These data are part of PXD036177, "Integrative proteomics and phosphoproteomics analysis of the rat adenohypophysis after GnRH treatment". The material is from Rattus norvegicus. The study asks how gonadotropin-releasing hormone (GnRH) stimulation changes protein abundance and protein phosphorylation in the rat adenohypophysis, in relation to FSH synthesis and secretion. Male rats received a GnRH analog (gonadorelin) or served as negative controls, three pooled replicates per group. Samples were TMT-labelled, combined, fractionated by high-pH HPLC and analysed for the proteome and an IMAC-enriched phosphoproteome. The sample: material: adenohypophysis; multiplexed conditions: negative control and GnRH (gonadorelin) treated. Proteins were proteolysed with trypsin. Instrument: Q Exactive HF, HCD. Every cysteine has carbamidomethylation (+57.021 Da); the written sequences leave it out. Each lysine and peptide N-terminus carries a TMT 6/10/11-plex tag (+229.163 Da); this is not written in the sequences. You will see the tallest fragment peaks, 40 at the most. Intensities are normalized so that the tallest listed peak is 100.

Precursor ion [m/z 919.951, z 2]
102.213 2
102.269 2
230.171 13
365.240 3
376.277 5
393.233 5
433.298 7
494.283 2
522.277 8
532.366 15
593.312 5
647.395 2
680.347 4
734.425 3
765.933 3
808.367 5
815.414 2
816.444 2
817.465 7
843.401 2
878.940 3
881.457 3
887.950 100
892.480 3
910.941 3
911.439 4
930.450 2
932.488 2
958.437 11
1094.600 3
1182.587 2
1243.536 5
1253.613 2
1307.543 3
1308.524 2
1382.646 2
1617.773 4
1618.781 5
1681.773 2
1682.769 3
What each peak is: y1 at 376.277; y2 at 433.298; y3 at 532.366; y4 at 647.395; y5 at 734.425; y6 at 881.457; b1 at 393.233; b2 at 522.277; b3 at 593.312; b4 at 680.347; b5 at 843.401; b6 at 958.437; b9 at 1307.543; y6-64 at 817.465; y7-64 at 932.488; y9-64 at 1182.587; b9-64 at 1243.536; a1 at 365.240; a2 at 494.283; a5 at 815.414; p-64(2+) at 887.950; p-18(2+) at 910.941; p-17(2+) at 911.439; whole tag at 230.171
Sequences that fit:
1. YEASYDM[Oxidation]SDVGK 0.99
Modified residues: oxidation on M7; Chemical formula: C74[13C]8H125N15[15N]2O28S; Theoretical neutral mass: 1837.8810 Da; Bonds covered: 11 of 11; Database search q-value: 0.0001; From protein: ATP-dependent 6-phosphofructokinase, platelet type (Pfkp, P47860); Protein's organism: Rattus norvegicus; Neutral mass: 1837.887 Da; Stretches of unproven order: none